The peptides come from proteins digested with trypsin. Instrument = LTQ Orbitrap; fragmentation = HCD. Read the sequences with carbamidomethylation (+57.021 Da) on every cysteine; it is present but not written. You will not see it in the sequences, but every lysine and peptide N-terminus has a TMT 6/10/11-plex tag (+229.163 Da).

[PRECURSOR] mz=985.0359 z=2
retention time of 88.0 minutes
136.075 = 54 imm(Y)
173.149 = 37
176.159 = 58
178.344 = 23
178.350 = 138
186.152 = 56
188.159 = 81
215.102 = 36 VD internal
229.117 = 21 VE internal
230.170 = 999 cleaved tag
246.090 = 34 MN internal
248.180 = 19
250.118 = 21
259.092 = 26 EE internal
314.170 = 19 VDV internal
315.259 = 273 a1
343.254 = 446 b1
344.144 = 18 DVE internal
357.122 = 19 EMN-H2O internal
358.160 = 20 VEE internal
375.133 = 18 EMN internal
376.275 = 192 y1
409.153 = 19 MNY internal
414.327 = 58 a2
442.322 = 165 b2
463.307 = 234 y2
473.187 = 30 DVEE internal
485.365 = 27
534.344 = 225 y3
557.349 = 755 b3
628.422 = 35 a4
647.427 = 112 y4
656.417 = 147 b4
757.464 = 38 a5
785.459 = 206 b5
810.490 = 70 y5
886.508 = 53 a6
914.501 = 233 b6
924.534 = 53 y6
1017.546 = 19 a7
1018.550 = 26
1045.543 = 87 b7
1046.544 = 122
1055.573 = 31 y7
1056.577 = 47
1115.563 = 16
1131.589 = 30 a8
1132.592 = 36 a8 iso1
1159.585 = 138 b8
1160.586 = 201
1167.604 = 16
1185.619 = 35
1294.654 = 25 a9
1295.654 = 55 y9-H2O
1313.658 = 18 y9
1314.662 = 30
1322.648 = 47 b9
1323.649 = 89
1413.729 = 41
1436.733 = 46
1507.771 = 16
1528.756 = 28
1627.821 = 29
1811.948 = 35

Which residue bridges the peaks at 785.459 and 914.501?
The gap equals 129.042 and corresponds to glutamate (E), which has a residue mass of 129.043.

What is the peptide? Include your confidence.
LVDVEEMNYLASK (99%)